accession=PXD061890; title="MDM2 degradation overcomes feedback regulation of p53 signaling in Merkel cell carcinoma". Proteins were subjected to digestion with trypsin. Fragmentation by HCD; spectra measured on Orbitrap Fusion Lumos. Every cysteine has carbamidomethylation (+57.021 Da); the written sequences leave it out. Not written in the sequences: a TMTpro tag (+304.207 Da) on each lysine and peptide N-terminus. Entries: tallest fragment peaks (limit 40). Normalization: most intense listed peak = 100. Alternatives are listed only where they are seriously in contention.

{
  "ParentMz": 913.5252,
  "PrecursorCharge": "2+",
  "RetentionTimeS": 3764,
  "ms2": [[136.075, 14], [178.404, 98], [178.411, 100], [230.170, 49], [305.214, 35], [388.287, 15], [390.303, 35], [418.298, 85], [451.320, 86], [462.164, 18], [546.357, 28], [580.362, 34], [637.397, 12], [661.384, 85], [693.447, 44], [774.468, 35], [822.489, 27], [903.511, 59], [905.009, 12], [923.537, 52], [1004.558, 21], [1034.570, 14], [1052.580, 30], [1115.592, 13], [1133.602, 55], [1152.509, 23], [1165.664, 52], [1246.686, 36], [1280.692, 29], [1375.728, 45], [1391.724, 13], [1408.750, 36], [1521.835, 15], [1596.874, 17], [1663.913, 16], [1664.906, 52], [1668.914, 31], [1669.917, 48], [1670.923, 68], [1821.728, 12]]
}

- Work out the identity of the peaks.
  451.320 = y1, 580.362 = y2, 693.447 = y3, 822.489 = y4, 923.537 = y5, 1052.580 = y6, 1165.664 = y7, 1280.692 = y8, 1408.750 = y9, 418.298 = b1, 546.357 = b2, 661.384 = b3, 774.468 = b4, 903.511 = b5, 1004.558 = b6, 1133.602 = b7, 1246.686 = b8, 1375.728 = b9, 1034.570 = y6-H2O, 1391.724 = y9-NH3, 1115.592 = b7-H2O, 390.303 = a1, 905.009 = parent-NH3^2, 305.214 = whole tag

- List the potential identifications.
  IQDLETELEK
ID confidence: 99%